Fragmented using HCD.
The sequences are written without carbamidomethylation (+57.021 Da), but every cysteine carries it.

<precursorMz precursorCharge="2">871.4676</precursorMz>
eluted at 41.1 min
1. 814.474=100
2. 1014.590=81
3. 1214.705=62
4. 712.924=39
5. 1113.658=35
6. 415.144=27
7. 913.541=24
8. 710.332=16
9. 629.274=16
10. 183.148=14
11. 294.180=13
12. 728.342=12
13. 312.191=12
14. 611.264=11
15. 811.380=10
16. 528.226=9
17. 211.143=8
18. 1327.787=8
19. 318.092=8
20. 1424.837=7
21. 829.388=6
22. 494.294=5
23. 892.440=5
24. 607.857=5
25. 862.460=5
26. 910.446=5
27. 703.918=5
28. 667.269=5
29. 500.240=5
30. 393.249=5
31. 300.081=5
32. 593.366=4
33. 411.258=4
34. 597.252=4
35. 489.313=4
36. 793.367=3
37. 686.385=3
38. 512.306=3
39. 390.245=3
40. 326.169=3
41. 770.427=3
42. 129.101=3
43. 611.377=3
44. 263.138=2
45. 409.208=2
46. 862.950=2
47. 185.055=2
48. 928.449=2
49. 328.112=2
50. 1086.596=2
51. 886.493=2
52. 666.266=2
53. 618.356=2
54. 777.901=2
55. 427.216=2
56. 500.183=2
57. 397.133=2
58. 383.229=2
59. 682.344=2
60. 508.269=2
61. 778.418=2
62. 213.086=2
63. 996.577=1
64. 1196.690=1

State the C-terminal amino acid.
It is lysine (K).

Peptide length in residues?
The peptide is 16 residues long.

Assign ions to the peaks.
129.101 -> y1-H2O, 183.148 -> int(PI-CO), 185.055 -> b2-H2O, 211.143 -> int(PI), 213.086 -> int(DP), 294.180 -> int(PIT-H2O), 300.081 -> b3-H2O, 312.191 -> int(PIT), 318.092 -> b3, 326.169 -> int(DPI), 390.245 -> y3, 397.133 -> b4-H2O, 411.258 -> int(PITV), 415.144 -> b4, 427.216 -> int(DPIT), 489.313 -> y4, 512.306 -> int(PITVT), 528.226 -> b5, 607.857 -> y11++, 611.264 -> b6-H2O, 611.377 -> int(PITVTV), 618.356 -> y5, 629.274 -> b6, 703.918 -> y13-H2O++, 710.332 -> b7-H2O, 712.924 -> y13++, 728.342 -> b7, 811.380 -> b8-H2O, 814.474 -> y7, 829.388 -> b8, 862.460 -> precursor-H2O++, 862.950 -> precursor-NH3++, 910.446 -> b9-H2O, 913.541 -> y8, 928.449 -> b9, 996.577 -> y9-H2O, 1014.590 -> y9, 1113.658 -> y10, 1196.690 -> y11-H2O, 1214.705 -> y11, 1327.787 -> y12, 1424.837 -> y13

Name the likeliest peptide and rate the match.
1) DSDPITVTVPVEVSRK - 99%

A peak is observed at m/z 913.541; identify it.
m/z 913.541: y8, the last 8 residues (VPVEVSRK), charge 1+.